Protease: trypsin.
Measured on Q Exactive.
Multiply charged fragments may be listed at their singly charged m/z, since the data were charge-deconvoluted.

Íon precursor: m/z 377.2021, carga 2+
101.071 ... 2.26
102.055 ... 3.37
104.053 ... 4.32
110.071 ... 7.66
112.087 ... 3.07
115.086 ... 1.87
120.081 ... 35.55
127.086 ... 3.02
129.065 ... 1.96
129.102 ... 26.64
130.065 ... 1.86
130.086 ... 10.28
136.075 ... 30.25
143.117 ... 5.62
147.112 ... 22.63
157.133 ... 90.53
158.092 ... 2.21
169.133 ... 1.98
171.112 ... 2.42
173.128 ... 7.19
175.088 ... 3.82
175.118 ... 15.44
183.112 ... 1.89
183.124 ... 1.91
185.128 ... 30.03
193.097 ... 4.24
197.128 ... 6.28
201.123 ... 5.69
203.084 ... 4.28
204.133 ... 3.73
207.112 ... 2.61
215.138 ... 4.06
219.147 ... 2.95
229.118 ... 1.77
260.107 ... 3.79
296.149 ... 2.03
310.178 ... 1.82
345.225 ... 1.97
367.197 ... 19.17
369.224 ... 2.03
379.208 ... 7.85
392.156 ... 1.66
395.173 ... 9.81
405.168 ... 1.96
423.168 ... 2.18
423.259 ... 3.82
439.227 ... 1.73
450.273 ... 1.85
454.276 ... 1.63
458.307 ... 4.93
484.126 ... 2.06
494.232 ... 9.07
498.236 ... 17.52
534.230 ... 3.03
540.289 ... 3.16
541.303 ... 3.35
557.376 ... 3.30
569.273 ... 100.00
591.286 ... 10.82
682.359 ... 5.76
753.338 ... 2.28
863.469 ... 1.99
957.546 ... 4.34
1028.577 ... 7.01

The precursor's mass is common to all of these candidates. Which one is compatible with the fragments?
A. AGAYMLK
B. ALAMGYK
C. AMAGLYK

(B)
Matched b and y ions: 3 for A, 7 for B and 5 for C.

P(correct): 0.99
Peak assignments:
104.053: immonium M
129.102: y(1)-H2O
130.086: y(1)-NH3
136.075: immonium Y
147.112: y(1)
157.133: a(2)
175.088: int. AM-CO
185.128: b(2)
203.084: int. AM
260.107: int. AMG
310.178: y(2)
367.197: y(3)
423.168: int. AMGY
498.236: y(4)
569.273: y(5)
682.359: y(6)